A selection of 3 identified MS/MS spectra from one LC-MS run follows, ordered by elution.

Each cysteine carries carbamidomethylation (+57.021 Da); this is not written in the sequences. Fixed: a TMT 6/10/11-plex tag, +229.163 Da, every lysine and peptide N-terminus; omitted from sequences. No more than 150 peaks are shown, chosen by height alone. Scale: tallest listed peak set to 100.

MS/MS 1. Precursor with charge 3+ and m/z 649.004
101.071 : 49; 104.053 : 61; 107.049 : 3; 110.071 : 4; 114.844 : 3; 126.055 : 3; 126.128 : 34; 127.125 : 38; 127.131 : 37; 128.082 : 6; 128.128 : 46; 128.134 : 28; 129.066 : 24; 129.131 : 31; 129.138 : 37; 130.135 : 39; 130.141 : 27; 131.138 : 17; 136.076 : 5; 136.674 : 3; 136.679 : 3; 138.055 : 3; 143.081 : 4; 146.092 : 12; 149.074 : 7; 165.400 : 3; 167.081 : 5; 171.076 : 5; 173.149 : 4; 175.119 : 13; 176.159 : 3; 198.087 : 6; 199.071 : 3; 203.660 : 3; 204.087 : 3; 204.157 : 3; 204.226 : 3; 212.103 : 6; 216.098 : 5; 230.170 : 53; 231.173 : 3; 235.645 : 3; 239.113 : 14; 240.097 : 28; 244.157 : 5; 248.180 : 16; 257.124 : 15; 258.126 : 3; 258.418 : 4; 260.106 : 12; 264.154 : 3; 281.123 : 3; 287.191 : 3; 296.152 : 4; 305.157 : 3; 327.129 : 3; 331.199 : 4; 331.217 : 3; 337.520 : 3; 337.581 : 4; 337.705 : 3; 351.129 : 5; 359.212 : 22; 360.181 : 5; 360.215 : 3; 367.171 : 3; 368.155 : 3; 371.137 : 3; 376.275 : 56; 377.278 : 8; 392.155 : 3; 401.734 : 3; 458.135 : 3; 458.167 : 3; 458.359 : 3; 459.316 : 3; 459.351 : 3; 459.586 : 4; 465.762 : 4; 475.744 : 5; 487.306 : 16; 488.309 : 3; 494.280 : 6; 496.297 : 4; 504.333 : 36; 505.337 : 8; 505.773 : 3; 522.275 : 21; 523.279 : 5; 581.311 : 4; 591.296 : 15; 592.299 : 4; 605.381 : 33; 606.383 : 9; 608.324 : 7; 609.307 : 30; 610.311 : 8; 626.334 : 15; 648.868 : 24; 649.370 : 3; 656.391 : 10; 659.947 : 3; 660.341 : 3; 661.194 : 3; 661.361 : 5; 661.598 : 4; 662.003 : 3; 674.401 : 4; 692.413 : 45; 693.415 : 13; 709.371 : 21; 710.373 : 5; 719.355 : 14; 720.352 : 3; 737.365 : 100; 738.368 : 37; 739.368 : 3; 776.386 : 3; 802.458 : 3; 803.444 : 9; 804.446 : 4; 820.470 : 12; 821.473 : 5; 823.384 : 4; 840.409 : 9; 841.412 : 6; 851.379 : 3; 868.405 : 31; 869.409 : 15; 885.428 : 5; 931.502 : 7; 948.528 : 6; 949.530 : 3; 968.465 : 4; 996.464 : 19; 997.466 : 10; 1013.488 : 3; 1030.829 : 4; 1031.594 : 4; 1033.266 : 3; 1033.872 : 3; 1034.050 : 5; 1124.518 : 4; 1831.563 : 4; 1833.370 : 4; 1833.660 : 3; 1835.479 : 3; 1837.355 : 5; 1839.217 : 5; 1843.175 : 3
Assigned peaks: 101.07 (immonium Q); 104.05 (immonium M); 126.13 (reporter ion); 127.13 (reporter ion); 127.13 (reporter ion); 128.13 (reporter ion); 128.13 (reporter ion); 129.13 (reporter ion); 129.14 (reporter ion); 130.14 (reporter ion); 130.14 (reporter ion); 131.14 (reporter ion); 136.08 (immonium Y); 198.09 (int. SQ-18); 216.10 (int. SQ); 230.17 (tag ion); 231.17 (tag ion M+1); 244.16 (y2-17^2); 257.12 (int. QQ); 258.13 (int. QQ M+1); 260.11 (int. QM); 331.22 (a1); 337.71 (y4-18^2); 359.21 (b1); 360.22 (b1 M+1); 376.28 (y1); 377.28 (y1 M+1); 401.73 (y5-18^2); 465.76 (y6-18^2); 487.31 (y2-17); 488.31 (y2-17 M+1); 494.28 (a2); 504.33 (y2); 505.34 (y2 M+1); 522.28 (b2); 523.28 (b2 M+1); 581.31 (a3); 591.30 (b3-18); 592.30 (b3-18 M+1); 605.38 (y3); 606.38 (y3 M+1); 609.31 (b3); 610.31 (b3 M+1); 674.40 (y4-18); 692.41 (y4); 693.42 (y4 M+1); 709.37 (a4); 710.37 (a4 M+1); 719.36 (b4-18); 720.35 (b4-18 M+1); 737.37 (b4); 738.37 (b4 M+1); 739.37 (b4 M+2); 802.46 (y5-18); 803.44 (y5-17); 804.45 (y5-17 M+1); 820.47 (y5); 821.47 (y5 M+1); 840.41 (a5); 841.41 (a5 M+1); 851.38 (b5-17); 868.41 (b5); 869.41 (b5 M+1); 931.50 (y6-17); 948.53 (y6); 949.53 (y6 M+1); 968.47 (a6); 996.46 (b6); 997.47 (b6 M+1); 1124.52 (b7)
Call: EYSQMQQQSTQK via the M+1 peak (almost certain, 99%)
Matched intensity: 75% | Bonds covered: 11 of 11 | Observed mass: 1943.990 Da (M+1 peak) | Residues the ladder does not order: none

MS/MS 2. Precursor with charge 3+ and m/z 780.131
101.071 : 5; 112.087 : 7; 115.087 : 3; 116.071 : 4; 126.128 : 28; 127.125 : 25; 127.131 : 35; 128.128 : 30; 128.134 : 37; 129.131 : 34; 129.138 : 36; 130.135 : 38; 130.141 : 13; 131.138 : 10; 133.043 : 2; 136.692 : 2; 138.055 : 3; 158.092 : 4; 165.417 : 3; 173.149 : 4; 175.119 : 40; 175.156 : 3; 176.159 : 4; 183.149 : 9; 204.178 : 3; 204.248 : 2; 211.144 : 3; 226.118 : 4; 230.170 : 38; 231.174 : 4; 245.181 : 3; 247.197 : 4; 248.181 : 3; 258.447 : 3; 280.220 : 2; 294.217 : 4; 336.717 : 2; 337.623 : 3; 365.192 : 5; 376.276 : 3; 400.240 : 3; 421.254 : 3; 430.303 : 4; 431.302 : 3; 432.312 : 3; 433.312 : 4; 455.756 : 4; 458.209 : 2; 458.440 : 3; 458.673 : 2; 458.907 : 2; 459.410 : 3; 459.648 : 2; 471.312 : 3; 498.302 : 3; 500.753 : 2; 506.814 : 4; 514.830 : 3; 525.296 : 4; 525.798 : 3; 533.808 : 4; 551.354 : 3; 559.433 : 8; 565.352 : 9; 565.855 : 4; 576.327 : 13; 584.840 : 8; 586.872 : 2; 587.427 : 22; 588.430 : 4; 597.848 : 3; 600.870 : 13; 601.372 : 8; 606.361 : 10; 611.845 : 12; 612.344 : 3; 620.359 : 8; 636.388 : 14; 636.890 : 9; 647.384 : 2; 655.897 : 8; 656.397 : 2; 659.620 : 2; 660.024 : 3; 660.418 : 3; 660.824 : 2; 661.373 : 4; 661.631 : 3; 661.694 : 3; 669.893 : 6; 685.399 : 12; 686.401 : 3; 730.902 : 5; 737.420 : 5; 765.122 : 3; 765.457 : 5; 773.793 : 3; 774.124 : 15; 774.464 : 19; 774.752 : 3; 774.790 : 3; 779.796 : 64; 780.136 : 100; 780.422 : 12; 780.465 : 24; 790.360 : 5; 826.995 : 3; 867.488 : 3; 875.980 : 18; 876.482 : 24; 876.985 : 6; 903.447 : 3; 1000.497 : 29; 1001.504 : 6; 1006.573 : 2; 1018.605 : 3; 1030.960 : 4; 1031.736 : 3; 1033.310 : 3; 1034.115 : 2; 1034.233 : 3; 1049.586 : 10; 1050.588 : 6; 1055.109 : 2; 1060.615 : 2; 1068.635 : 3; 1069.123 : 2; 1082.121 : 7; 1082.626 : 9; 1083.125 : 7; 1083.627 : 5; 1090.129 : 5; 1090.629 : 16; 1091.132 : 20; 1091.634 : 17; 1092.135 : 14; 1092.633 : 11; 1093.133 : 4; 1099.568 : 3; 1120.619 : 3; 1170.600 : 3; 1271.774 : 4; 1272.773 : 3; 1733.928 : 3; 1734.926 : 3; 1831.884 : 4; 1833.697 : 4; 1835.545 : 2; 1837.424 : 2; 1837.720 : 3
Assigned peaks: 101.07 (immonium Q); 112.09 (immonium R-17); 126.13 (reporter ion); 127.13 (reporter ion); 127.13 (reporter ion); 128.13 (reporter ion); 128.13 (reporter ion); 129.13 (reporter ion); 129.14 (reporter ion); 130.14 (reporter ion); 130.14 (reporter ion); 131.14 (reporter ion); 158.09 (y1-17); 175.12 (y1); 230.17 (tag ion); 231.17 (tag ion M+1); 294.22 (b1^2); 421.25 (y7^2); 471.31 (b5^2); 514.83 (b6^2); 525.30 (y9-17^2); 525.80 (y9-17^2 M+1); 533.81 (y9^2); 559.43 (a1); 565.35 (b7^2); 565.86 (b7^2 M+1); 587.43 (b1); 588.43 (b1 M+1); 600.87 (b8^2); 601.37 (b8^2 M+1); 636.39 (b9^2); 636.89 (b9^2 M+1); 685.40 (y6); 686.40 (y6 M+1); 773.79 (precursor-18^3); 774.12 (precursor-17^3); 774.46 (precursor-17^3 M+1); 779.80 (precursor^3); 780.14 (precursor^3 M+1); 780.47 (precursor^3 M+2); 827.00 (b12^2); 875.98 (y17^2); 876.48 (y17^2 M+1); 876.99 (y17^2 M+2); 1049.59 (y9-17); 1050.59 (y9-17 M+1); 1120.62 (y10-17); 1271.77 (b9); 1272.77 (b9 M+1); 1733.93 (y17-17); 1734.93 (y17-17 M+1)
Call: KPLGSSTAAPQRPIATQR via the M+1 peak (almost certain, 99%)
Matched intensity: 63% | Bonds covered: 9 of 17 | Observed mass: 2337.371 Da (M+1 peak) | Residues the ladder does not order: P2-S5, P10-Q11, P13-Q17

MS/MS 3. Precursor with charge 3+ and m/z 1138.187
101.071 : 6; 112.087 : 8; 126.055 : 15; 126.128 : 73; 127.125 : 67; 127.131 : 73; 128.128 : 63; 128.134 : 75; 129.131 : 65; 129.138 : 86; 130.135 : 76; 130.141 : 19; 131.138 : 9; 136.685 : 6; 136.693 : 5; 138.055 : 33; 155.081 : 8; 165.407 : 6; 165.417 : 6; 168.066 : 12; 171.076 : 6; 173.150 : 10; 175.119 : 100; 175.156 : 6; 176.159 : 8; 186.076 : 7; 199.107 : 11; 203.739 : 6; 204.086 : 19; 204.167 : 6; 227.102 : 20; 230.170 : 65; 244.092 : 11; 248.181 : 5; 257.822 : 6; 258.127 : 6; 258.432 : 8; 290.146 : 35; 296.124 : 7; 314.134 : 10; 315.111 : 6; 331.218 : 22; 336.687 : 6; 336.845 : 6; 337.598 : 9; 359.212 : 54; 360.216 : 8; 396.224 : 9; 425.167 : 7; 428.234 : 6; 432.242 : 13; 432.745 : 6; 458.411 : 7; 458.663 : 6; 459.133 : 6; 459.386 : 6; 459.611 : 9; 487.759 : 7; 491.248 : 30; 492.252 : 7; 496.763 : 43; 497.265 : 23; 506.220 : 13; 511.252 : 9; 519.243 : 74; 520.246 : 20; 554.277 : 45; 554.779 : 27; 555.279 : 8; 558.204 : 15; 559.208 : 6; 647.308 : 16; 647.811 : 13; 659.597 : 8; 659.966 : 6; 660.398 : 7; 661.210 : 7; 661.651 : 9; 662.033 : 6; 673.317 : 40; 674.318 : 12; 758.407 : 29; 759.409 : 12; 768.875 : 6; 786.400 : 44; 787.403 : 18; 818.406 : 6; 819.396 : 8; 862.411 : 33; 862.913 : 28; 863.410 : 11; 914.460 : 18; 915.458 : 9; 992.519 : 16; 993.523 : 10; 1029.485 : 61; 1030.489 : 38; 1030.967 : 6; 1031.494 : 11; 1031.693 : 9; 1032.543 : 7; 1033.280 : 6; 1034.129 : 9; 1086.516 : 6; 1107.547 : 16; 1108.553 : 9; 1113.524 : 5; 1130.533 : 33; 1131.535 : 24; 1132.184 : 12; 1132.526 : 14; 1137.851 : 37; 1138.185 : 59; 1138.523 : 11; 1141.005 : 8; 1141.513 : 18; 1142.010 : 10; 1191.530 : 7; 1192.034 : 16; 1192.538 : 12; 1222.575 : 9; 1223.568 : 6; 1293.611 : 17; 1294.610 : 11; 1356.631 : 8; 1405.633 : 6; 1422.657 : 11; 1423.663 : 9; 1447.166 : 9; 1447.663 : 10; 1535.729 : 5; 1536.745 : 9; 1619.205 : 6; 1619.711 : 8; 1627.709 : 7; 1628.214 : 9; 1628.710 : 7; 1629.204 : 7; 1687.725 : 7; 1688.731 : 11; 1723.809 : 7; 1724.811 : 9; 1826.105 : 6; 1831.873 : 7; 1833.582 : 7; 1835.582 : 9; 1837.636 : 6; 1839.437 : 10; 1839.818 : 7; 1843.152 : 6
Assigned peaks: 101.07 (immonium Q); 112.09 (immonium R-17); 126.13 (reporter ion); 127.13 (reporter ion); 127.13 (reporter ion); 128.13 (reporter ion); 128.13 (reporter ion); 129.13 (reporter ion); 129.14 (reporter ion); 130.14 (reporter ion); 130.14 (reporter ion); 131.14 (reporter ion); 155.08 (int. PG); 175.12 (y1); 199.11 (int. TP); 227.10 (int. PE); 230.17 (tag ion); 244.09 (int. QD); 290.15 (y2); 296.12 (int. DTP-18); 314.13 (int. DTP); 315.11 (int. CPG); 331.22 (a1); 359.21 (b1); 360.22 (b1 M+1); 396.22 (int. PGIQ); 432.24 (y5^2); 432.75 (y5^2 M+1); 487.76 (y6-18^2); 491.25 (a2); 492.25 (a2 M+1); 496.76 (y6^2); 497.27 (y6^2 M+1); 506.22 (y4); 511.25 (int. PGIQD); 519.24 (b2); 520.25 (b2 M+1); 554.28 (y7^2); 554.78 (y7^2 M+1); 555.28 (y7^2 M+2); 558.20 (int. PESED); 559.21 (int. PESED M+1); 647.31 (y9^2); 647.81 (y9^2 M+1); 673.32 (b4); 674.32 (b4 M+1); 758.41 (a5); 759.41 (a5 M+1); 786.40 (b5); 787.40 (b5 M+1); 862.41 (y13^2); 862.91 (y13^2 M+1); 863.41 (y13^2 M+2); 914.46 (b6); 915.46 (b6 M+1); 992.52 (y6); 993.52 (y6 M+1); 1029.49 (b7); 1030.49 (b7 M+1); 1031.49 (b7 M+2); 1107.55 (y7); 1108.55 (y7 M+1); 1130.53 (b8); 1131.54 (b8 M+1); 1141.01 (y18^2); 1141.51 (y18^2 M+1); 1142.01 (y18^2 M+2); 1191.53 (y19^2); 1192.03 (y19^2 M+1); 1192.54 (y19^2 M+2); 1222.58 (y8); 1293.61 (y9); 1294.61 (y9 M+1); 1356.63 (b10); 1405.63 (y10-17); 1422.66 (y10); 1423.66 (y10 M+1); 1535.73 (y11); 1536.75 (y11 M+1); 1687.73 (b13); 1688.73 (b13 M+1); 1723.81 (y13); 1724.81 (y13 M+1)
Call: ECPGIQDTPESEDSTLEADDEKSEDR via the M+2 peak (almost certain, 99%)
Matched intensity: 77% | Bonds covered: 19 of 25 | Observed mass: 3411.539 Da (M+2 peak) | Residues the ladder does not order: P3-G4, P9-E10, S11-D13, S14-T15, S23-E24

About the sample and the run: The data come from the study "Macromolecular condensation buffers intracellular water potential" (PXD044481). Taxon: Mus musculus. Lysis in urea, Lys-C/trypsin digestion, TMT10plex labelling, pooled, basic pH reverse-phase fractionation into 18 fractions, nanoLC-MS/MS on Q Exactive Plus, data-dependent acquisition. Conditions of this sample: material: primary lung fibroblasts; tmt channels: control, hypoosmotic, hyperosmotic, low temperature, high temperature (duplicates) mixed in one run. For digestion, trypsin was used. For these spectra the fragmentation method was HCD.